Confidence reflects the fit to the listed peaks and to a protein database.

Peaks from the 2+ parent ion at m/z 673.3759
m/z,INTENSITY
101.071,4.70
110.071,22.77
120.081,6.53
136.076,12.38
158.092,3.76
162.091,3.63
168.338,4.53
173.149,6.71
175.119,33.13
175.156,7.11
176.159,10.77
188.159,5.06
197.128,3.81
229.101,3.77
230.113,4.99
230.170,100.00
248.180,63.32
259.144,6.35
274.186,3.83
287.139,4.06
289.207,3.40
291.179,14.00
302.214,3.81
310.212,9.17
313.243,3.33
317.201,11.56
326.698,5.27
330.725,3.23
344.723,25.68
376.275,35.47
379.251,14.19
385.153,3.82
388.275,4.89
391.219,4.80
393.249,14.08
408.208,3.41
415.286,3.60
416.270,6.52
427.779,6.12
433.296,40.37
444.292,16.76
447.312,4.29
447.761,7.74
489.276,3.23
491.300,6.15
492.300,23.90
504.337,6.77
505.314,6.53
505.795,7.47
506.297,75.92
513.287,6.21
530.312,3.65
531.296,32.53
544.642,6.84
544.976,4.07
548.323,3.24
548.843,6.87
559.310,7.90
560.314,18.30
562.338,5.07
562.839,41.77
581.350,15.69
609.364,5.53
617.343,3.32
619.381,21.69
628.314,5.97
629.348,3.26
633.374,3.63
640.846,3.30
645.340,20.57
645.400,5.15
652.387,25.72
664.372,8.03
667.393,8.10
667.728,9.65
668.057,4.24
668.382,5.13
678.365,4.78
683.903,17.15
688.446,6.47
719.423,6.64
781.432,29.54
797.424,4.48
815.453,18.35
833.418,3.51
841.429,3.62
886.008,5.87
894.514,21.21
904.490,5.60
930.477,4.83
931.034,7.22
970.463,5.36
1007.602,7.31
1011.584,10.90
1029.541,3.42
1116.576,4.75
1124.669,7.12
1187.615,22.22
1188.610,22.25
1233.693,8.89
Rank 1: (+229.16)-SVDFYEK(+229.16)
Probability correct: 99%
Modified residues: a TMT 6/10/11-plex tag on the N-terminus and a TMT 6/10/11-plex tag on K7; Chemical formula: C57[13C]8H98N10[15N]2O18; Calculated monoisotopic mass: 1344.7331 Da; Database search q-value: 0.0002; Measured neutral mass: 1344.737 Da
Peak assignments:
120.081,Imm-F
136.076,Imm-Y
230.170,cleaved tag
289.207,a1
317.201,b1
376.275,y1
388.275,a2
416.270,b2
505.314,y2
513.287,b3-H2O
531.296,b3
664.372,precursor-H2O^2
668.382,y3
678.365,b4
815.453,y4
841.429,b5
930.477,y5
970.463,b6
1029.541,y6

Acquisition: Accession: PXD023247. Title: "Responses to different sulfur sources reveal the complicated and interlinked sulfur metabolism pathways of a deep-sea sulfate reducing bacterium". The material is from Oceanidesulfovibrio marinus. Recorded for this sample: run type: fraction series; strain: CS1; material: cells. Proteolysis was carried out with trypsin. Acquired on Q Exactive Plus with HCD.